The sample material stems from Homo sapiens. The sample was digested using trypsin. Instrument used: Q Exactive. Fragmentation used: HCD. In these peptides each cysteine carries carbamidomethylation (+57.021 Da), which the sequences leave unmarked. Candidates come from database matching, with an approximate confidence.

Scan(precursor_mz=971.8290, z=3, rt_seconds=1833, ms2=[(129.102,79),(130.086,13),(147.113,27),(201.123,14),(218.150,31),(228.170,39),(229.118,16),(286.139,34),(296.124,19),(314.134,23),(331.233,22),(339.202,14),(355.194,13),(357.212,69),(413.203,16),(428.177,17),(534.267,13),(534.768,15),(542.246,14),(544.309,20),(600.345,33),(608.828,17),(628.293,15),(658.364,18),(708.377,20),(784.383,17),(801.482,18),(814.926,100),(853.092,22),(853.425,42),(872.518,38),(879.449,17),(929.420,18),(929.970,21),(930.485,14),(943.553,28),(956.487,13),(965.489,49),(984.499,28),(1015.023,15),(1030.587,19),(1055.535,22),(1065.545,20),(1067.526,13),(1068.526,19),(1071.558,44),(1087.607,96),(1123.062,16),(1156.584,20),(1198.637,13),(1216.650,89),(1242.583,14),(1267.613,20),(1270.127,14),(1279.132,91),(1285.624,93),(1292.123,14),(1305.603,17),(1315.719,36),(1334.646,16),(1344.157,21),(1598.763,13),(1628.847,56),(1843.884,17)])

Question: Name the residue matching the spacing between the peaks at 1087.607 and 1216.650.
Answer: They sit 129.043 apart, and that matches glutamate (E) (residue mass 129.043).

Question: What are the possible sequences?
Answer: VKEPSQDTVATEPSEVEGSAANKEVLAK, almost certain, 99%

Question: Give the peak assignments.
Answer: 129.10 [y1-H2O]; 130.09 [y1-NH3]; 147.11 [y1]; 201.12 [y2-NH3]; 218.15 [y2]; 228.17 [b2]; 229.12 [int EV]; 286.14 [int VEG]; 296.12 [int EPS-H2O]; 314.13 [int EPS]; 331.23 [y3]; 339.20 [b3-H2O]; 355.19 [int KEP]; 357.21 [b3]; 413.20 [int PSEV]; 428.18 [int PSQD]; 542.25 [int PSEVE]; 544.31 [y11^2]; 608.83 [y12^2]; 628.29 [int PSQDTV]; 658.36 [y13^2]; 784.38 [b7]; 801.48 [y7]; 814.93 [y16^2]; 853.09 [y25^3]; 853.43 [y25^3+i]; 872.52 [y8]; 879.45 [y17^2]; 929.97 [y18^2]; 943.55 [y9]; 956.49 [y19-H2O^2]; 965.49 [y19^2]; 984.50 [b9]; 1015.02 [y20^2]; 1030.59 [y10]; 1055.54 [b10]; 1065.55 [y21^2]; 1087.61 [y11]; 1123.06 [y22^2]; 1156.58 [b11]; 1198.64 [y12-H2O]; 1216.65 [y12]; 1242.58 [b24^2]; 1267.61 [b12-H2O]; 1270.13 [y25-H2O^2]; 1279.13 [y25^2]; 1285.62 [b12]; 1292.12 [b25^2]; 1315.72 [y13]; 1334.65 [y26-H2O^2]; 1598.76 [b15]; 1628.85 [y16]